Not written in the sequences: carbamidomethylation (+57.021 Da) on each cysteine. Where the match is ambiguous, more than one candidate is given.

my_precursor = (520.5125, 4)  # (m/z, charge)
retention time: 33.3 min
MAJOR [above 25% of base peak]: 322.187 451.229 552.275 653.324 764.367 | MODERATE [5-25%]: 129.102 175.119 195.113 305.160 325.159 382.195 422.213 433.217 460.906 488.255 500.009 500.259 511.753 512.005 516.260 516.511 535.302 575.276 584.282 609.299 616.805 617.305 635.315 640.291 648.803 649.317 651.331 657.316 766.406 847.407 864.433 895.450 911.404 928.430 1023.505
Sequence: QGRPLNDM[Oxidation]KQELTTEFR
Chance of being right: 99%
Modifications: oxidation on M8; Theoretical neutral mass: 2078.0215 Da; Bonds covered: 9 of 16; Protein: Interferon epsilon (IFNE, Q86WN2); Location: 189-205; Stretches of unproven order: Q1-M8
Interpreted peaks:
175.119,y1
305.160,y2-17
322.187,y2
325.159,b3-17
382.195,b7-18^2
422.213,b4-17
433.217,y3-18
451.229,y3
516.260,prec-17^4
516.511,prec-17^4+i
535.302,b5-17
552.275,y4
584.282,b10-17^2
635.315,y5-18
648.803,b11-17^2
653.324,y5
657.316,b11^2
766.406,y6
864.433,b8-64
895.450,y7
911.404,b8-17
928.430,b8
1023.505,y8

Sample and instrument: Sample: Homo sapiens. Digested with trypsin. Fragmentation used: HCD.